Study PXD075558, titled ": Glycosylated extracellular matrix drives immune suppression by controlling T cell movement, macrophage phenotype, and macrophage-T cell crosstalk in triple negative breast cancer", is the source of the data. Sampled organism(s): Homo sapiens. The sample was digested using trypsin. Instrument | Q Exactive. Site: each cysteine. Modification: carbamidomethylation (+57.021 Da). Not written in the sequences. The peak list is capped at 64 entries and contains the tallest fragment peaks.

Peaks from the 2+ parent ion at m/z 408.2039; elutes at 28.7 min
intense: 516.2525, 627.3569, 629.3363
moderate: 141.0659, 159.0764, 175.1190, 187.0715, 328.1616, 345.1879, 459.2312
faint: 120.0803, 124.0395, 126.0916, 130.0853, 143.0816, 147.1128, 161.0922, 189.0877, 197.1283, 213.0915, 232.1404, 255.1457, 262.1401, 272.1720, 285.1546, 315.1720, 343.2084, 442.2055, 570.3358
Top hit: GEIGNP[+15.9949]GR
Estimated confidence: probable
Close rivals: n/a
Elemental formula: C32H54N12O13
Calculated mass: 814.3933 Da
Bond coverage: 6 of 7
Source protein: Collagen alpha-2(I) chain (COL1A2, P08123)
Position in protein: 664-671
Neutral mass: 814.393 Da
Stretches of unproven order: G1-E2
Peak identities:
- 516.25: y5
- 629.34: y6
- 345.19: y3
- 159.08: a2
- 187.07: b2
- 328.16: y3-NH3
- 459.23: y4
- 175.12: y1
- 285.15: internal-IGN
- 442.21: y4-NH3
- 315.17: y6++
- 232.14: y2